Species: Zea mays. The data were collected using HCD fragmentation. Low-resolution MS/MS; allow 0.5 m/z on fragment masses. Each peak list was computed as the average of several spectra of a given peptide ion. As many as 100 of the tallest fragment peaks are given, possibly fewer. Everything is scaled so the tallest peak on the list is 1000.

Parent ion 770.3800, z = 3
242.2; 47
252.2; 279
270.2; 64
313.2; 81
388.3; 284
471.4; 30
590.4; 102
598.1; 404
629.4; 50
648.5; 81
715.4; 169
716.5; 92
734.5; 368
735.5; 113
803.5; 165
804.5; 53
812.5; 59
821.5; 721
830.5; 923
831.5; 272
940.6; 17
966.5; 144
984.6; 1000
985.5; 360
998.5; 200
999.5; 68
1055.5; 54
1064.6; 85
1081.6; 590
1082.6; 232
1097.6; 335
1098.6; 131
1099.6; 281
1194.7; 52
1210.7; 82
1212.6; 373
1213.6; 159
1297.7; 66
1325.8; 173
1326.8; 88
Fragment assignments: y3-H2O = 313.2 | y4 = 388.3 | y5-H2O = 471.4 | y6 = 590.4 | b11-H2O²⁺ = 598.1 | y7-H2O = 629.4 | b6 = 715.4 | y8 = 734.5 | y8 iso1 = 735.5 | y9-H2O = 803.5 | b7-H2O = 812.5 | y9 = 821.5 | b7 = 830.5 | b7 iso1 = 831.5 | y10-H2O = 966.5 | y10 = 984.6 | y10 iso1 = 985.5 | b9 = 998.5 | b9 iso1 = 999.5 | b10-H2O = 1081.6 | y11 or y21²⁺ = 1097.6 | b10 = 1099.6 | b11-H2O = 1194.7 | y12 = 1210.7 | b11 = 1212.6 | b11 iso1 = 1213.6 | a12 = 1297.7 | b12 = 1325.8 | b12 iso1 = 1326.8
Candidates:
#1 DRVTQDDPATLLYSSGTTGPSK (confidence 0.99)
Molecular formula: C97H157N27O38 | Calculated mass: 2308.1183 Da | Intensity explained: 87%